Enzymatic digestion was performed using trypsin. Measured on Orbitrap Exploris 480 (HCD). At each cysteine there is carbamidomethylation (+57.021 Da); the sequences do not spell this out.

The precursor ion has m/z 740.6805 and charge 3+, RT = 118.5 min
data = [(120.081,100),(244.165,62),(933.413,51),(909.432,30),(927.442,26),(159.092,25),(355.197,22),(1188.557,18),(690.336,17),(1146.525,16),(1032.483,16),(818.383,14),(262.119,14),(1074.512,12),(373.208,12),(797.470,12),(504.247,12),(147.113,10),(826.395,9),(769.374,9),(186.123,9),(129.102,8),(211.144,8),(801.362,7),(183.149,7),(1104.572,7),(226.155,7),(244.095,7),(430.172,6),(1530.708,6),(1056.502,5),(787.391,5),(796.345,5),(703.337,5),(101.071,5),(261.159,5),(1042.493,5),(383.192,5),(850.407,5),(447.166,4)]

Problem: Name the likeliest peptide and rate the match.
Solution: IPIGDGTDGTFNVDQWMEPK (99%)

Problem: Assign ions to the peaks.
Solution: y1 = 147.113, y2 = 244.165, y3 = 373.208, y4 = 504.247, y6 = 818.383, y7 = 933.413, y8 = 1032.483, y9 = 1146.525, b2 = 211.144, b8 = 769.374, b9 = 826.395, b10 = 927.442, b11 = 1074.512, b12 = 1188.557, b15 = 1530.708, y1-18 = 129.102, y2-18 = 226.155, y3-18 = 355.197, y6-17 = 801.362, b10-18 = 909.432, b11-18 = 1056.502, a2 = 183.149, internal-DQ = 244.095, internal-FN = 262.119, internal-PIGD = 383.192, internal-DQW = 430.172, Imm-Q = 101.071, Imm-F = 120.081, Imm-W = 159.092